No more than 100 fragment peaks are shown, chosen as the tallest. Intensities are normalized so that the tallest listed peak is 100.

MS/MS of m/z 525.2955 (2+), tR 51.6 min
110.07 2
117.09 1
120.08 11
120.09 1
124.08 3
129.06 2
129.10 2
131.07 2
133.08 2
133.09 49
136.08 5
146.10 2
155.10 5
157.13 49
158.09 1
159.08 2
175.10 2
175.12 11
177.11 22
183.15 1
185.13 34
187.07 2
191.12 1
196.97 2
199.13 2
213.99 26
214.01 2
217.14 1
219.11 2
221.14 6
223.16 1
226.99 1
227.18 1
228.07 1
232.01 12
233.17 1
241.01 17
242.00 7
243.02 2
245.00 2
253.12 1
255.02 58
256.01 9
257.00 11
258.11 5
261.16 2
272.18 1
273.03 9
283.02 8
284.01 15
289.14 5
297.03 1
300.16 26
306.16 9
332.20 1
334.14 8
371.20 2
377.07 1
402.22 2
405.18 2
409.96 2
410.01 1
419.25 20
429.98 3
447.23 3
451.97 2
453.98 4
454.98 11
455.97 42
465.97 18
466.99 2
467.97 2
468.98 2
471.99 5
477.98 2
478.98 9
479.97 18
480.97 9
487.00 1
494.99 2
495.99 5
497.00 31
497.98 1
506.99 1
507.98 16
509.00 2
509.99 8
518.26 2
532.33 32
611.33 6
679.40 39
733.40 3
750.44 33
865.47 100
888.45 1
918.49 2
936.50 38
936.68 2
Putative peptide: LADAFILMR, probability 0.99
PTMs: none
Elemental formula: C48H80N12O12S
Calculated monoisotopic mass: 1048.5739 Da
Mass error: +2.4 ppm
Share of listed intensity explained: 47%
Organism: Homo sapiens
Residues the ladder does not order: none
Peak identities: y1 = 175.12; y2 = 306.16; y3 = 419.25; y4 = 532.33; y5 = 679.40; y6 = 750.44; y7 = 865.47; y8 = 936.50; b2 = 185.13; b3 = 300.16; b4 = 371.20; b5 = 518.26; y1-NH3 = 158.09; y2-NH3 = 289.14; y3-NH3 = 402.22; y8-H2O = 918.49; a2 = 157.13; internal-AD-CO = 159.08; internal-AD = 187.07; internal-AF-CO = 191.12; internal-AF = 219.11; internal-IL = 227.18; internal-FI-CO = 233.17; internal-ADA = 258.11; internal-FI = 261.16; internal-AFI = 332.20; internal-DAF = 334.14; internal-ADAF = 405.18; internal-DAFI = 447.23; immonium F = 120.08

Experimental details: Organism: Homo sapiens. Note that fragmentation was by HCD.